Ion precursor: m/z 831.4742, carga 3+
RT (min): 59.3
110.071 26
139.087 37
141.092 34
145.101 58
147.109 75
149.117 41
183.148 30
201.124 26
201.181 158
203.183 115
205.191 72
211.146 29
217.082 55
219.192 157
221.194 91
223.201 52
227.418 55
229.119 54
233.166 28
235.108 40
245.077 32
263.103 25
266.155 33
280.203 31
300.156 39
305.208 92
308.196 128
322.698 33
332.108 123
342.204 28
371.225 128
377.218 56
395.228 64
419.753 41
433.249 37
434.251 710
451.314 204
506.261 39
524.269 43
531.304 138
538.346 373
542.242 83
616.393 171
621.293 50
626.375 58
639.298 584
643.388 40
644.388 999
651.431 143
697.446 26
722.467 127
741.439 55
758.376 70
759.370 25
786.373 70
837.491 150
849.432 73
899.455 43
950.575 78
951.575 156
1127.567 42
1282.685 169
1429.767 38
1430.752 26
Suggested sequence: [+304.2054]-EPLPPLSEDFLLDALSK[+304.2054]
Est. probability: 99%
Could also be: none found
Mods: an iTRAQ 8-plex tag on the N-terminus and an iTRAQ 8-plex tag on K17 | Theoretical neutral mass: 2491.4035 Da | Backbone bonds with an ion: 12 of 16 | Precursor neutral mass: 2491.401 Da | Residues whose order the peaks leave open: P5-L6, S7-D9, F10-L11
Fragment matches:
110.071 26 unassigned
139.087 37 unassigned
141.092 34 unassigned
145.101 58 unassigned
147.109 75 unassigned
149.117 41 unassigned
183.148 30 unassigned
201.124 26 int LS
201.181 158 unassigned
203.183 115 unassigned
205.191 72 unassigned
211.146 29 unassigned
217.082 55 int SE
219.192 157 unassigned
221.194 91 unassigned
223.201 52 unassigned
227.418 55 unassigned
229.119 54 int LD
233.166 28 unassigned
235.108 40 unassigned
245.077 32 int ED
263.103 25 unassigned
266.155 33 unassigned
280.203 31 unassigned
300.156 39 int LDA
305.208 92 cleaved tag
308.196 128 int PLP
322.698 33 unassigned
332.108 123 int SED
342.204 28 unassigned
371.225 128 unassigned
377.218 56 unassigned
395.228 64 int PPLS
419.753 41 unassigned
433.249 37 unassigned
434.251 710 b1
451.314 204 y1
506.261 39 unassigned
524.269 43 int PPLSE
531.304 138 b2
538.346 373 y2
542.242 83 int PLSED
616.393 171 a3
621.293 50 unassigned
626.375 58 b3-H2O
639.298 584 int PPLSED
643.388 40 unassigned
644.388 999 b3
651.431 143 y3
697.446 26 unassigned
722.467 127 y4
741.439 55 b4
758.376 70 unassigned
759.370 25 unassigned
786.373 70 unassigned
837.491 150 y5
849.432 73 unassigned
899.455 43 unassigned
950.575 78 y6
951.575 156 b6
1127.567 42 unassigned
1282.685 169 b9
1429.767 38 unassigned
1430.752 26 unassigned

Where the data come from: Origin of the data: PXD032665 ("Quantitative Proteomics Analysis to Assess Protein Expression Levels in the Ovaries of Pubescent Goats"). This sample is of Capra hircus origin. Sample details: strain: Anhui white goat; material: ovary; itraq mix: prepubertal and pubertal ovaries. Digestion enzyme: trypsin. The mass spectrometer was Q Exactive HF.